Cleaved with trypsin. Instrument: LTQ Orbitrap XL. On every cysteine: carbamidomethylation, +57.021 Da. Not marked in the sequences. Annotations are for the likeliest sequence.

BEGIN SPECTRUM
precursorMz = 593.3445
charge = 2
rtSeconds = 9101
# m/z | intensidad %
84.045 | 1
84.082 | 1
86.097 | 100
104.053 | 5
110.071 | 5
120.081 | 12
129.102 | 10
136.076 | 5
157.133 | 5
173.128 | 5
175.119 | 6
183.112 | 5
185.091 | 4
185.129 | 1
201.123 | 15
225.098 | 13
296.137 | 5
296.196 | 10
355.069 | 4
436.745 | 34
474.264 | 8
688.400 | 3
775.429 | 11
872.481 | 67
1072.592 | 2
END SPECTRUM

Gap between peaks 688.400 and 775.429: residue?
The residue mass of serine (S) is 87.032, which matches the gap of 87.029.

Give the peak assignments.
[(175.12, "y1 +R"), (474.26, "y4 +GLE"), (688.40, "y6 +TI"), (775.43, "y7 +S"), (872.48, "y8 +P"), (436.75, "y8²⁺"), (1072.59, "y10 +SL"), (201.12, "b2 +IS"), (183.11, "b2-H2O"), (296.20, "b3-H2O"), (173.13, "a2"), (185.09, "PS internal"), (84.05, "imm. E-H2O"), (86.10, "imm. L/I")]

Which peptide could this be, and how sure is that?
1. ISLPSTIGLER (0.99)

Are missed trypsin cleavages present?
Missed cleavages: none.

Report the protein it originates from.
Hydroxyacylglutathione hydrolase (gloB, Q88FF3), residues 207 to 217.